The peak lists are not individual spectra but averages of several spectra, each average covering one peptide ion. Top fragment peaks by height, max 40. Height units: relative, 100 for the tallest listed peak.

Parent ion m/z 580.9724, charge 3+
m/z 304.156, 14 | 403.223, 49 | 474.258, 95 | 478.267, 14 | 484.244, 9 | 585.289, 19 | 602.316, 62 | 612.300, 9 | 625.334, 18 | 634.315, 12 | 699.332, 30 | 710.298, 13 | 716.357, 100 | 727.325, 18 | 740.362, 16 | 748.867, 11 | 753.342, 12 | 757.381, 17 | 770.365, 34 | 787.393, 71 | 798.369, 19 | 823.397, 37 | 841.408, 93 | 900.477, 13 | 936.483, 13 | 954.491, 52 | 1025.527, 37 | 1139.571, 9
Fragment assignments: 716.357 (y6) | 474.258 (y4) | 841.408 (b7) | 787.393 (y7) | 602.316 (y5) | 954.491 (b8) | 403.223 (y3) | 823.397 (b7-18) | 1025.527 (b9) | 770.365 (y7-17) | 699.332 (y6-17) | 585.289 (y5-17) | 625.334 (b5) | 757.381 (y13^2) | 740.362 (b6) | 478.267 (b4) | 304.156 (y2) | 936.483 (b8-18) | 900.477 (y8) | 634.315 (b11^2) | 748.867 (y13-17^2) | 1139.571 (b10)
Likeliest peptide: NIIHFN(deam)TLANQAVER
Est. probability: 0.99
Next best: nothing close
Chemical formula: C76H121N23O24; Calculated mass: 1739.8955 Da; Intensity explained: 91%; Protein: V-type proton ATPase catalytic subunit A (P49087); Residues: 484-498; Taxon: Zea mays; Residues whose order the peaks leave open: N1-I2, I3-H4, E14-R15

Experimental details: Derived from Zea mays. Ion dissociation was performed by CID.